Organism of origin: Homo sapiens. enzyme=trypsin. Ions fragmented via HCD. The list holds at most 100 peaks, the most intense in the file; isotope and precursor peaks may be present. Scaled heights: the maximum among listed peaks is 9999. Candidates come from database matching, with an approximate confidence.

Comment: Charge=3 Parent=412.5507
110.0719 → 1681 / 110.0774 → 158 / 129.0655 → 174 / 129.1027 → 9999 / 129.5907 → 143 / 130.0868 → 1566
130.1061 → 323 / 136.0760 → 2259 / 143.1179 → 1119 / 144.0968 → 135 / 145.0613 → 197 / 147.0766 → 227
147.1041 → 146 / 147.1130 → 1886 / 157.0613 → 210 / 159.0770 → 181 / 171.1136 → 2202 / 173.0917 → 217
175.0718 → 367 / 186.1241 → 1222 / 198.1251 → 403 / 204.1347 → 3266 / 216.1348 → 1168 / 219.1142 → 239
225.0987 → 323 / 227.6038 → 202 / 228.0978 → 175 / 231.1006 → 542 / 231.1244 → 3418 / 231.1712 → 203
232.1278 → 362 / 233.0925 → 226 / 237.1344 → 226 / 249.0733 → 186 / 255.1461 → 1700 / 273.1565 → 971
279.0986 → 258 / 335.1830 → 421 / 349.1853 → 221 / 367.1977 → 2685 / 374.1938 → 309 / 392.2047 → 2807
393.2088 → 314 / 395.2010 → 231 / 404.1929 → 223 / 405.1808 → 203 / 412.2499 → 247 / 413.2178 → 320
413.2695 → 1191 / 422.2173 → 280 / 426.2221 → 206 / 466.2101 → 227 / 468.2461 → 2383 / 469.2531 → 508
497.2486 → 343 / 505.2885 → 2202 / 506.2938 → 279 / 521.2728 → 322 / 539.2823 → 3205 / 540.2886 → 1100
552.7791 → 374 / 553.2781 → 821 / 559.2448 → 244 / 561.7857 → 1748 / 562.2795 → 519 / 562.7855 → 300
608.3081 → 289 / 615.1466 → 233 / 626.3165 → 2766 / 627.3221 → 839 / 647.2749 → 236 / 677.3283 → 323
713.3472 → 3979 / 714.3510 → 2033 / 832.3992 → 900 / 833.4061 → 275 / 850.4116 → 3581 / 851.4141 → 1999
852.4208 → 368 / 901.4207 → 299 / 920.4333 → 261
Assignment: LGSKHSSATYGK (confidence 0.99)
Modifications: none
Precursor error: -0.3 ppm
Explained intensity: 79%
Bond coverage: 10 of 11
Order not fixed by the main ion series: S3-K4
Labelled peaks:
  129.1027 y1-H2O
  713.3472 y7
  850.4116 y8
  204.1347 y2
  539.2823 y5
  626.3165 y6
  367.1977 y3
  468.2461 y4
  136.0760 Imm-Y
  171.1136 b2
  505.2885 b5-H2O
  714.3510 y7 13C
  851.4141 y8 13C
  147.1130 y1
  561.7857 y11++
  255.1461 internal GSK-H2O
  110.0719 Imm-H
  130.0868 y1-NH3
  186.1241 y2-H2O
  216.1348 internal SK
  143.1179 a2
  540.2886 y5 13C
  273.1565 internal GSK
  832.3992 y8-H2O
  627.3221 y6 13C
  469.2531 y4 13C
  198.1251 internal SK-H2O
  552.7791 y11-H2O++
  852.4208 y8 13C2
  175.0718 internal SS
  130.1061 y1-H2O 13C
  225.0987 internal HS
  521.2728 y5-H2O
  608.3081 y6-H2O
  506.2938 b5-H2O 13C
  833.4061 y8-H2O 13C
  147.0766 internal SS-CO
  349.1853 b7++
  173.0917 internal AT
  157.0613 internal SS-H2O
  426.2221 b9-H2O++
  145.0613 internal GS
  159.0770 internal SA